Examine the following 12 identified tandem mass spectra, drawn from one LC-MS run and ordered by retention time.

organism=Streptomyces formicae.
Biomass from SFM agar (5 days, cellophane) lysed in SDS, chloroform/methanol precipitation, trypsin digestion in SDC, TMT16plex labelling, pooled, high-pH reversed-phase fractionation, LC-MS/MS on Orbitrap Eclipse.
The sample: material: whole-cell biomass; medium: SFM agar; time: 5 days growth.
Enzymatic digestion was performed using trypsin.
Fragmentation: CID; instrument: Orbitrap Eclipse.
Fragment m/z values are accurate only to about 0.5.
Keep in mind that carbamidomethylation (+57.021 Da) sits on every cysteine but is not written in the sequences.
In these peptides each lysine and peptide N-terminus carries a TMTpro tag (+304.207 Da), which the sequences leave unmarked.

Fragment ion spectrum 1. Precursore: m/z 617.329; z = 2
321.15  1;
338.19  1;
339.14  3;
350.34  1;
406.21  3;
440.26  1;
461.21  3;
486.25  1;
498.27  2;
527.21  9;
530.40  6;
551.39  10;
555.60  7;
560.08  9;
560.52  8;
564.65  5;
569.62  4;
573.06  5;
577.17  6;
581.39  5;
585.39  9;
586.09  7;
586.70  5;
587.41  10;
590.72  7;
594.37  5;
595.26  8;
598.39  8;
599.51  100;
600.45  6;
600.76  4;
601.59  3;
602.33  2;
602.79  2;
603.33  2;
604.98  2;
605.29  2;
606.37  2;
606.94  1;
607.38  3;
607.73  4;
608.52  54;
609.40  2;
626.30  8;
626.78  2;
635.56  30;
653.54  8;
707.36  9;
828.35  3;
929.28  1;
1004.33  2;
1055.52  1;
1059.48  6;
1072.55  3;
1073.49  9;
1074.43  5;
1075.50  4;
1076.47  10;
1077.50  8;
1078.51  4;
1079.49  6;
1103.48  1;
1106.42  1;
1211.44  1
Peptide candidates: {"TTAESHQR": 0.95}
Modified residues: only the fixed ones
Chemical formula: C44[13C]7H85N15[15N]2O18
Intensity explained: 20%
Order not shown by the fragments: T2-E4, S5-Q7
Fragment annotation:
608.52	p-H2O++
527.21	y4
560.08	b3-H2O
707.36	b4
1059.48	b7
828.35	y7
406.21	b1

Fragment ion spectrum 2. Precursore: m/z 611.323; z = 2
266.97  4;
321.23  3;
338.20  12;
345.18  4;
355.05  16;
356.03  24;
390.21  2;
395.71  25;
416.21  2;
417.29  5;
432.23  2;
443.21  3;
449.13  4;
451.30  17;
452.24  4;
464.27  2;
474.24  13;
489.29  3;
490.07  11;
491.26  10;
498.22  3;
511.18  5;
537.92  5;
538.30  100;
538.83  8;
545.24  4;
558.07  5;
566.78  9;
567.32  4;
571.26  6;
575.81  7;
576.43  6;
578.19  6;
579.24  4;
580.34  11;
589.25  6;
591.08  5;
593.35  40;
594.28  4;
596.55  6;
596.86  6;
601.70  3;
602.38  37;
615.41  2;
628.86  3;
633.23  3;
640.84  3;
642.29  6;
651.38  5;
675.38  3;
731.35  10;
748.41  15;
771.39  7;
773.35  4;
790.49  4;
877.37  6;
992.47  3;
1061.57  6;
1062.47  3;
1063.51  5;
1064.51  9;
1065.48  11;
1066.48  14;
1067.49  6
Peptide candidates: {"ADAADELGR": 0.99}
Modified residues: only the fixed ones
Chemical formula: C44[13C]7H85N13[15N]2O19
Intensity explained: 20%
Order not shown by the fragments: A1-D2, L7-R9
Fragment annotation:
602.38	p-H2O++
748.41	b5
474.24	y4
731.35	y7
491.26	b2
877.37	b6
642.29	y6-H2O
589.25	y5
571.26	y5-H2O
345.18	y3
615.41	b4-H2O

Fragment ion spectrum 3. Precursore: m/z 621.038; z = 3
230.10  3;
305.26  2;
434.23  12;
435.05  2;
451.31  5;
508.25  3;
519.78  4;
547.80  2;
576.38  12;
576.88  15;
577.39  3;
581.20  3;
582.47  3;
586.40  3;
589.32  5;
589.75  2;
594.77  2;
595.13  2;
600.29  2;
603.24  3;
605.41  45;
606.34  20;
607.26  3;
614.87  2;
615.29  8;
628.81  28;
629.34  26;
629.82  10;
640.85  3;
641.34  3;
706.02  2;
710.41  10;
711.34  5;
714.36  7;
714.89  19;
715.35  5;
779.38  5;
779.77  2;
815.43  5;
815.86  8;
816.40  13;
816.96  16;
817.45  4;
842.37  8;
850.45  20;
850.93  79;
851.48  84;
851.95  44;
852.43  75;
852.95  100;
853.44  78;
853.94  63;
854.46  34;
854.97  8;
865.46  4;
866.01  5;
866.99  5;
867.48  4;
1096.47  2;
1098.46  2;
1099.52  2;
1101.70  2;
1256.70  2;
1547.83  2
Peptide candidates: {"EFEGGKPGK": 0.90}
Modified residues: only the fixed ones
Chemical formula: C66[13C]21H140N14[15N]6O23
Intensity explained: 19%
Order not shown by the fragments: G4-K6
Fragment annotation:
605.41	y3
628.81	b6++
606.34	y3 isotope
714.89	y8++
434.23	b1
576.38	y6++
710.41	b3
615.29	p-H2O+++
451.31	y1
711.34	b3 isotope
581.20	b2
508.25	y2
640.85	y7++
1256.70	b6
435.05	b1 isotope

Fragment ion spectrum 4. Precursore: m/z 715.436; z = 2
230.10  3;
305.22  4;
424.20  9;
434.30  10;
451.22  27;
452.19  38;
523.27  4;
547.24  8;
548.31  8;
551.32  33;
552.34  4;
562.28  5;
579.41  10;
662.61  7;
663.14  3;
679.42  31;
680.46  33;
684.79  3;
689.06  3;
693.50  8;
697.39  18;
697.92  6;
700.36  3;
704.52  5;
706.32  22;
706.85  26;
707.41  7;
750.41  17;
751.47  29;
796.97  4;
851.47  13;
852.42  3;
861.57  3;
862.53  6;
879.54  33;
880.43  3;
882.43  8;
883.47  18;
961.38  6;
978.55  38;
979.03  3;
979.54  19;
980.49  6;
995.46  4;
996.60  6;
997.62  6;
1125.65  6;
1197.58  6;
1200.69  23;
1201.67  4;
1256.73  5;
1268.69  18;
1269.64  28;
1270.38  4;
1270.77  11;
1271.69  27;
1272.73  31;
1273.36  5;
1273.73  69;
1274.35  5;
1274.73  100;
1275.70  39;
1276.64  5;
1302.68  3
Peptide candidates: {"FVQATQK": 0.99}
Modified residues: only the fixed ones
Chemical formula: C53[13C]14H110N12[15N]4O17
Intensity explained: 42%
Order not shown by the fragments: none
Fragment annotation:
978.55	y6
452.19	b1
680.46	y3
879.54	y5
551.32	b2
679.42	b3
751.47	y4
451.22	y1
706.32	p-H2O++
979.54	b6
750.41	b4
851.47	b5
579.41	y2
434.30	y1-NH3
424.20	a1
980.49	b6 isotope
862.53	y5-NH3
562.28	y2-NH3
552.34	b2 isotope
523.27	a2
880.43	y5 isotope
852.42	b5 isotope
861.57	y5-H2O

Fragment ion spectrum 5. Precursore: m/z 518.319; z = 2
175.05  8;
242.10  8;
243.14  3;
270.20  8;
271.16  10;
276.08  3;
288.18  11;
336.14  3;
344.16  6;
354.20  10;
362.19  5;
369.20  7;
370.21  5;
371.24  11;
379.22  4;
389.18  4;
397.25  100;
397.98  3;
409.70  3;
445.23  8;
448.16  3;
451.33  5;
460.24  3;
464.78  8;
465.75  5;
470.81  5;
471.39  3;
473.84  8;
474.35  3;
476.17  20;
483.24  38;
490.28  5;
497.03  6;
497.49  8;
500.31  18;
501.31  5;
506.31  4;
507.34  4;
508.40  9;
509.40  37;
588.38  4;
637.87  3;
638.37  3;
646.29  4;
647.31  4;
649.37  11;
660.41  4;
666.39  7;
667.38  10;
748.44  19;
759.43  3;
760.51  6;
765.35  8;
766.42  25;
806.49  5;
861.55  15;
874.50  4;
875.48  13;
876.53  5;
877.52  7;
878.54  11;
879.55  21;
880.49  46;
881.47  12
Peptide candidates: {"AMAAVIR": 0.90}
Modified residues: only the fixed ones
Chemical formula: C39[13C]7H83N11[15N]2O11S
Intensity explained: 19%
Order not shown by the fragments: none
Fragment annotation:
509.40	p-H2O++
748.44	b5
861.55	b6
649.37	b4
288.18	y2
271.16	y2-NH3
175.05	y1
270.20	y2-H2O
507.34	b2
660.41	y6

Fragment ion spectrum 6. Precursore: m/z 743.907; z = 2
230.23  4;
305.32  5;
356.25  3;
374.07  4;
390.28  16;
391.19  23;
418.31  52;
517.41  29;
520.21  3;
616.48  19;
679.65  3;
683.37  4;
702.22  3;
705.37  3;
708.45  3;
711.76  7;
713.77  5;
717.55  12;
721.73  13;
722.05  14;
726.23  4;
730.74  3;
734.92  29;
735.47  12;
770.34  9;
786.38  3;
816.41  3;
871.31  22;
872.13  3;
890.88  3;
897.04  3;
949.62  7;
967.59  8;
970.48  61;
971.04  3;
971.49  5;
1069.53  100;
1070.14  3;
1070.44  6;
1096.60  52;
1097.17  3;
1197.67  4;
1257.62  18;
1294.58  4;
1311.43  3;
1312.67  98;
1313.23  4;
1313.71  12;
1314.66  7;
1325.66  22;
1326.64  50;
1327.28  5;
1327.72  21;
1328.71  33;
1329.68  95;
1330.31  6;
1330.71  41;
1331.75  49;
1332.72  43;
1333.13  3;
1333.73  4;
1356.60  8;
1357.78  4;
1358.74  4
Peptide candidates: {"LVVTSYETDR": 0.99}
Modified residues: only the fixed ones
Chemical formula: C59[13C]7H108N14[15N]2O22
Intensity explained: 50%
Order not shown by the fragments: none
Fragment annotation:
1069.53	y9
1312.67	b9
970.48	y8
418.31	b1
1096.60	b7
734.92	p-H2O++
517.41	b2
391.19	y3
871.31	y7
616.48	b3
390.28	a1
717.55	b4
770.34	y6
967.59	b6
949.62	b6-H2O
683.37	y5
1197.67	b8
520.21	y4
872.13	y7 isotope

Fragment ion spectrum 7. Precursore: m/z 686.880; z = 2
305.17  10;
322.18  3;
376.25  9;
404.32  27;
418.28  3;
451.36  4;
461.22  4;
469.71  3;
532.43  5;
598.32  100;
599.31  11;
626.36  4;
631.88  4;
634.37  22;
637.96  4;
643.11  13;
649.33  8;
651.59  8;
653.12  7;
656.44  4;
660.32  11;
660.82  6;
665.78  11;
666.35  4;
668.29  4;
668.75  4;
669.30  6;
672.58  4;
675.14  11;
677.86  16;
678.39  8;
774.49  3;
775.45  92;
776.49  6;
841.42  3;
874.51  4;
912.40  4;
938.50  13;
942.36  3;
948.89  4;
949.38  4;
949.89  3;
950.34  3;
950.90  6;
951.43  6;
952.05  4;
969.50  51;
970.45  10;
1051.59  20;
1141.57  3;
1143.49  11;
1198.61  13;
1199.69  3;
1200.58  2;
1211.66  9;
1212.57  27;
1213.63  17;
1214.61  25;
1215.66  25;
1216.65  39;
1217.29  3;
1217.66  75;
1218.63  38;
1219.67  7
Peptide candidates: {"VGAQDYLFR": 0.99}
Modified residues: only the fixed ones
Chemical formula: C57[13C]7H98N14[15N]2O17
Intensity explained: 48%
Order not shown by the fragments: none
Fragment annotation:
598.32	y4
775.45	b5
969.50	y8
404.32	b1
1051.59	b7
677.86	p-H2O++
1198.61	b8
938.50	b6
660.32	b4
599.31	y4 isotope
970.45	y8 isotope
305.17	y2-NH3
376.25	a1
951.43	y8-H2O
776.49	b5 isotope
532.43	b3
912.40	y7
461.22	b2
841.42	y6
418.28	y3-NH3
322.18	y2
1199.69	b8 isotope

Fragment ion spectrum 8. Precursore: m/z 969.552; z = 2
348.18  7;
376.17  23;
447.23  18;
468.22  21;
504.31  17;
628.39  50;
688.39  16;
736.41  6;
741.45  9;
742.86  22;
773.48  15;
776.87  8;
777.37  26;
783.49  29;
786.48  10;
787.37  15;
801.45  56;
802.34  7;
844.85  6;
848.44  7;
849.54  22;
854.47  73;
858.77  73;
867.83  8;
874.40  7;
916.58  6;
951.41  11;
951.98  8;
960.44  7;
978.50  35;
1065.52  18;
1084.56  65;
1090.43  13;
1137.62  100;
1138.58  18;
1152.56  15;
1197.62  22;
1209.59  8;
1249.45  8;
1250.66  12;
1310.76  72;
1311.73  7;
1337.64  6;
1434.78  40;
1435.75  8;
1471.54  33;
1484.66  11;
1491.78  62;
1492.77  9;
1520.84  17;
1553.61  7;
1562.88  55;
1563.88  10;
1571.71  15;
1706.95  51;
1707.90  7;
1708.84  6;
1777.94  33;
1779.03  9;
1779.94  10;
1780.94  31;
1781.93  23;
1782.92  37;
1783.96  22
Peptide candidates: {"AAGPSLPADLLPIADGR": 0.99}
Modified residues: only the fixed ones
Chemical formula: C80[13C]7H145N21[15N]2O26
Intensity explained: 61%
Order not shown by the fragments: P7-D9, P12-I13, A14-D15, G16-R17
Fragment annotation:
1137.62	y11
854.47	y8
1310.76	b11
1084.56	b9
1491.78	y15
801.45	b6
1562.88	y16
1706.95	b15
628.39	y6
1434.78	y14
783.49	b6-H2O
376.17	b1
1197.62	b10
447.23	b2
1138.58	y11 isotope
504.31	b3
1520.84	b13
688.39	b5
773.48	a6
1250.66	y12
951.41	y9-H2O or b8-H2O
1563.88	y16 isotope
1492.77	y15 isotope
741.45	y7
1435.75	y14 isotope
1707.90	b15 isotope
960.44	p-H2O++
1311.73	b11 isotope
348.18	a1
802.34	b6 isotope
1337.64	y13

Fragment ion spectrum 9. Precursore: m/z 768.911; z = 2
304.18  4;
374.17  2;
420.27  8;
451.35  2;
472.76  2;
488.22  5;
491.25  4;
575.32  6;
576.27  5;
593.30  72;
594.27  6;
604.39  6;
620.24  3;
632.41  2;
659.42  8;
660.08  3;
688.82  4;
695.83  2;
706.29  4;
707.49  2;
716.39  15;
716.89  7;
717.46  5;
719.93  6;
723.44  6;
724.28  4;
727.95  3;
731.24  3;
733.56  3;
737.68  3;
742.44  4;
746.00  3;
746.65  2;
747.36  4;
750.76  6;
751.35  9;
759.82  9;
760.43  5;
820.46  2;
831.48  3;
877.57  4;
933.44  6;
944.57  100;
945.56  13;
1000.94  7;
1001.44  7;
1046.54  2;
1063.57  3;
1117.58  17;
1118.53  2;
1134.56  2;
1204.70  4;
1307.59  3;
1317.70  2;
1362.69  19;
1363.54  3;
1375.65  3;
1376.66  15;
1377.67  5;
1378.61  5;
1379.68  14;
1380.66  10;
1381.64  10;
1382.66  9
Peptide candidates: {"DAILCWALDR": 0.90}
Modified residues: only the fixed ones
Chemical formula: C62[13C]7H110N16[15N]2O19S
Intensity explained: 18%
Order not shown by the fragments: L8-D9
Fragment annotation:
1362.69	b9
1117.58	y9
759.82	p-H2O++
420.27	b1
604.39	b3
933.44	y7
717.46	b4
877.57	b5
491.25	b2
1063.57	b6
1363.54	b9 isotope
820.46	y6
1046.54	y8
1118.53	y9 isotope
1134.56	b7

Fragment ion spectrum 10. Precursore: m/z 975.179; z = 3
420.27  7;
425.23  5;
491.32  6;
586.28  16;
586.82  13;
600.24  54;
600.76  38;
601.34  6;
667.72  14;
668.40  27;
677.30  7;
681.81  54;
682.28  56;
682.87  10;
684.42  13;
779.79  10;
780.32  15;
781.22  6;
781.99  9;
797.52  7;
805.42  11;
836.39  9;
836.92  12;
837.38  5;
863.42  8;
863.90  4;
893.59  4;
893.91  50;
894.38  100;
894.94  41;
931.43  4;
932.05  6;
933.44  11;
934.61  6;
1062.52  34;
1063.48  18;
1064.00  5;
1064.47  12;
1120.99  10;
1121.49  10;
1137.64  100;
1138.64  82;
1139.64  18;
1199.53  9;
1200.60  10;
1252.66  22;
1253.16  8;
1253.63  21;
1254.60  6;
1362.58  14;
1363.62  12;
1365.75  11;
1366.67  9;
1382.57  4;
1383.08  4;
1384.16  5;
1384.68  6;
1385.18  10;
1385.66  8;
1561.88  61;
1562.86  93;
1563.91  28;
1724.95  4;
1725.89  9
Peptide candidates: {"DAWQQEHYPVLDPNELPVSLLR": 0.99}
Modified residues: only the fixed ones
Chemical formula: C127[13C]7H204N32[15N]2O39
Intensity explained: 55%
Order not shown by the fragments: P9-V10, P13-E15, P17-R22
Fragment annotation:
1137.64	y10
894.38	b12++
1138.64	y10 isotope
1561.88	y14
682.28	b8++
600.24	b7++
1062.52	b6
1252.66	y11 or y21++
1063.48	b6 isotope
780.32	b10++
1362.58	b8
684.42	y6
836.92	b11++
1363.62	b8 isotope
805.42	b4
933.44	b5
1365.75	y12
1120.99	b16++
1199.53	b7
1366.67	y12 isotope
863.42	y15++
677.30	b3
797.52	y7
420.27	b1
491.32	b2
934.61	b5 isotope
1064.00	b15++
1724.95	y15
931.43	y16++

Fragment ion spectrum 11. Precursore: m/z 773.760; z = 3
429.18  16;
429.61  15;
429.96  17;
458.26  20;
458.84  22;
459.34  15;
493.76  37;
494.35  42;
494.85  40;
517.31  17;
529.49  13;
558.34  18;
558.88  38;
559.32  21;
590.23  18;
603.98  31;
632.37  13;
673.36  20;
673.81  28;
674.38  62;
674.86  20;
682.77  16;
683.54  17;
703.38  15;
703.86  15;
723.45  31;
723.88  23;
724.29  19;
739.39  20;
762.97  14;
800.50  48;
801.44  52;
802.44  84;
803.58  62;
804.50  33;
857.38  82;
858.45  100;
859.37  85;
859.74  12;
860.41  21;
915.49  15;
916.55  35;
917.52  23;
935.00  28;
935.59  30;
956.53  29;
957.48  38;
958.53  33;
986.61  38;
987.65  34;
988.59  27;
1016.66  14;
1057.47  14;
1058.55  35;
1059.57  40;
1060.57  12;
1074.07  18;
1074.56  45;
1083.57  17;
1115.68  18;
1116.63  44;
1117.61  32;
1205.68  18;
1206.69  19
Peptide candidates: {"LVGLDLAEFTVGPLHYDR": 0.99}
Modified residues: only the fixed ones
Chemical formula: C101[13C]7H168N24[15N]2O30
Intensity explained: 24%
Order not shown by the fragments: L1-V2, G3-D5, H15-R18
Fragment annotation:
802.44	b5
857.38	y7
800.50	y6
986.61	b7
956.53	y8
673.36	b10-H2O++
1115.68	b8
590.23	y4
517.31	b2
682.77	b10++
429.18	y7++
915.49	b6
703.38	y5
1057.47	y9
529.49	y9++
632.37	b9++

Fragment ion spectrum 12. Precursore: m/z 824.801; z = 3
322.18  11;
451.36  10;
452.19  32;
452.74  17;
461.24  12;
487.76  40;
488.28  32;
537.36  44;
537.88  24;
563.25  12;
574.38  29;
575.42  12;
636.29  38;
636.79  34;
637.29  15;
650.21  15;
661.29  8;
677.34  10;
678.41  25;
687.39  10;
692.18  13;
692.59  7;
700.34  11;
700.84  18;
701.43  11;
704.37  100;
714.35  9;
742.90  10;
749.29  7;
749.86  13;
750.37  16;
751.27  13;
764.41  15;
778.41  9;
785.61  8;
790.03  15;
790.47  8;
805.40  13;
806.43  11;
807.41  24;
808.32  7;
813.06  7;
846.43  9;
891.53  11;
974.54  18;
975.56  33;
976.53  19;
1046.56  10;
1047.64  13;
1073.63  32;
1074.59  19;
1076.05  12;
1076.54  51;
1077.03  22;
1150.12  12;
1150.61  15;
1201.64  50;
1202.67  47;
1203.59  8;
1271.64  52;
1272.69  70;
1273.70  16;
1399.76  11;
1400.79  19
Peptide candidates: {"GVISGQGAVQPGAAGLLEQIFR": 0.99}
Modified residues: only the fixed ones
Chemical formula: C104[13C]7H183N29[15N]2O32
Intensity explained: 50%
Order not shown by the fragments: G1-V2, G5-Q6, P11-G12, L17-E18, Q19-I20
Fragment annotation:
1271.64	y12
1076.54	b20++
1201.64	b10
1202.67	b10 isotope
537.36	b9++
636.29	y12++
975.56	y8
488.28	y8++
1073.63	b9
574.38	b3
678.41	b12++
976.53	y8 isotope
1074.59	b9 isotope
974.54	b8
700.84	y13++
750.37	y14++
805.40	y6
1150.12	b21++
575.42	b3 isotope
563.25	y4
461.24	b2
1399.76	y13
322.18	y2
1046.56	y9
846.43	b6
714.35	b13++
778.41	b15++
661.29	b4
785.61	y15++
749.29	b14++